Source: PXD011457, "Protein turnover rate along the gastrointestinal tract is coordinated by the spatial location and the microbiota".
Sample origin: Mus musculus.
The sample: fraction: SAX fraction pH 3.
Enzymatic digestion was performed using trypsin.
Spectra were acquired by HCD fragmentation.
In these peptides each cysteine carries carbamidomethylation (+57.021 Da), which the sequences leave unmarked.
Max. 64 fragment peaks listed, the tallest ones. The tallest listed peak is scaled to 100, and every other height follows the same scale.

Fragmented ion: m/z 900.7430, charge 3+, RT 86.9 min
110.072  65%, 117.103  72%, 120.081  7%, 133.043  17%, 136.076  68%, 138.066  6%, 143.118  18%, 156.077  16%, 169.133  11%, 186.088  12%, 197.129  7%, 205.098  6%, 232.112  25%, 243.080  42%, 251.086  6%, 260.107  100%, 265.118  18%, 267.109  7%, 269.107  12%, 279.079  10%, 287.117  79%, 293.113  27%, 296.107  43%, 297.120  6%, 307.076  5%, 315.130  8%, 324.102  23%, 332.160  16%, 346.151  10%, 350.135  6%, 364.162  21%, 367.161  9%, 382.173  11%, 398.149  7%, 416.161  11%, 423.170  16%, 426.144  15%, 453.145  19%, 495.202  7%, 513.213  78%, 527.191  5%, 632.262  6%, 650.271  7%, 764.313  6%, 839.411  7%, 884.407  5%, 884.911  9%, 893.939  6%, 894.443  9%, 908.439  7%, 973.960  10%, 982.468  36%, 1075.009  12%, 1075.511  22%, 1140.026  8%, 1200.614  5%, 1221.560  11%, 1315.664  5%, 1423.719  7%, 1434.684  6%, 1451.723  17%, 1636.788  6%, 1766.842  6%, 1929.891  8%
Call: VCYEGQPVGEFIRCLQNHPEHM, 99%
Chemical formula: C116H174N34O35S3
Monoisotopic mass: 2699.2043 Da
Explained intensity: 71%
Cleavages seen: 11 of 21
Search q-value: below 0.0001
Measured neutral mass: 2699.207 Da
Assignments: b2 at 260.107, y2 at 287.117, y4 at 513.213, Imm-Y at 136.076, Imm-H at 110.072, int CY-CO at 296.107, y16++ at 982.468, int YE at 293.113, a2 at 232.112, int CY at 324.102, y18++ M+1 at 1075.511, int HPE at 364.162, int CYE at 453.145, int YE-CO at 265.118, Imm-C(cam) at 133.043, b3 at 423.170, int GQ at 186.088, y18++ at 1075.009, y2-H2O at 269.107, int PV-CO at 169.133, y3 at 416.161, y16-NH3++ at 973.960, int HPE-H2O at 346.151, y14++ M+1 at 884.911, int EGQ at 315.130, y3-H2O at 398.149, int PV at 197.129, y4-H2O at 495.202, y5 at 650.271, Imm-F at 120.081, int EH at 267.109, int EGQ-H2O at 297.120, int YEG at 350.135, y5-H2O at 632.262, y6 at 764.313, y11 at 1434.684, y14++ at 884.407